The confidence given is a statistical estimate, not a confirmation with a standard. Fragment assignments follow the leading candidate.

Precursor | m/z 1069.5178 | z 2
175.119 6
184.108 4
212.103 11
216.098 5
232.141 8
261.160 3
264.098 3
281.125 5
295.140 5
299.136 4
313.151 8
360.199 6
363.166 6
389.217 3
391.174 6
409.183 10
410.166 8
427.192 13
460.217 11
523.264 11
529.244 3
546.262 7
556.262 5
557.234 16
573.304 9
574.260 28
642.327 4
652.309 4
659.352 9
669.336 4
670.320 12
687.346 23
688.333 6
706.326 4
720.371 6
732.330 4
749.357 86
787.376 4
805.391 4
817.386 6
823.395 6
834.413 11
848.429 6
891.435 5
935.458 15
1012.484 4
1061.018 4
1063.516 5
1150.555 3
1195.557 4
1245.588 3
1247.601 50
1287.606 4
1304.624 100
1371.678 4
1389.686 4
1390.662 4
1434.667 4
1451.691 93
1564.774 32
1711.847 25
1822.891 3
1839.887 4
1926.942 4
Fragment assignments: 175.119 y1; 232.141 y2; 360.199 y3; 523.264 y4; 652.309 y5; 749.357 y6; 848.429 y7; 935.458 y8; 1063.516 y9; 1150.555 y10; 1247.601 y11; 1304.624 y12; 1451.691 y13; 1564.774 y14; 1711.847 y15; 1839.887 y16; 1926.942 y17; 212.103 b2; 299.136 b3; 427.192 b4; 574.260 b5; 687.346 b6; 834.413 b7; 891.435 b8; 1389.686 b13; 732.330 y6-NH3; 1287.606 y12-NH3; 1434.667 y13-NH3; 1822.891 y16-NH3; 281.125 b3-H2O; 409.183 b4-H2O; 410.166 b4-NH3; 557.234 b5-NH3; 669.336 b6-H2O; 670.320 b6-NH3; 817.386 b7-NH3; 1371.678 b13-H2O; 184.108 a2; 659.352 a6; 216.098 internal-SQ; 261.160 internal-FI; 295.140 internal-PSQ-H2O; 313.151 internal-PSQ; 363.166 internal-SQF; 389.217 internal-QFI; 460.217 internal-PSQF; 573.304 internal-PSQFI; 720.371 internal-PSQFIF
Plausible peptides:
  NPSQFIFGPSQSVPEYQGR (confident)
Theoretical neutral mass: 2137.0229 Da
Mass error: -0.9 ppm
Bond coverage: 17 of 18
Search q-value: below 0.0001
Neutral mass: 2137.021 Da
Order not fixed by the main ion series: N1-P2

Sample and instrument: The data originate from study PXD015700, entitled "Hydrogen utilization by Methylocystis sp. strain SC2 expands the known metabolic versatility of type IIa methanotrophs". Source species: Methylocystis hydrogenophila. Conditions of this sample: strain: SC2; material: cells. The protease here was trypsin. Analysis was carried out on Q Exactive.